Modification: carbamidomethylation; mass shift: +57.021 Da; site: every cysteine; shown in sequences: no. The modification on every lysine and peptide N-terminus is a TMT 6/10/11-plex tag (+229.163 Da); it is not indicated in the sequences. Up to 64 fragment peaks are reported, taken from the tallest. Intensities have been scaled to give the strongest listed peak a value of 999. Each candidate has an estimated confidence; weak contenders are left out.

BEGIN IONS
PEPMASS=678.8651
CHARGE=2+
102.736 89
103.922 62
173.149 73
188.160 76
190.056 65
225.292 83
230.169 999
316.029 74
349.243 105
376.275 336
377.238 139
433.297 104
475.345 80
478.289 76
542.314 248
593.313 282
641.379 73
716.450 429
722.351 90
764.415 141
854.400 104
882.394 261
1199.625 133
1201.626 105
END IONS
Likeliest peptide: FTDECVK
Estimated probability: 99%
PTMs: only the fixed ones
Chemical formula: C54[13C]8H99N11[15N]2O18S
Calculated monoisotopic mass: 1355.7161 Da
Intensity explained: 59%
Bond coverage: 6 of 6
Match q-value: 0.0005
Measured neutral mass: 1355.716 Da
Annotation:
230.169 tag ion
349.243 a1
376.275 y1
377.238 b1
475.345 y2
478.289 b2
593.313 b3
722.351 b4
764.415 y4
882.394 b5

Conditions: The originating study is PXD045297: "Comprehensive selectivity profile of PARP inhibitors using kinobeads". organism=Homo sapiens. The sample: material: lysate mix of HEK293, K-562, HepG2 cells and placenta; method: kinobeads pull-down, TMT labelled. Enzymatic digestion was performed using trypsin.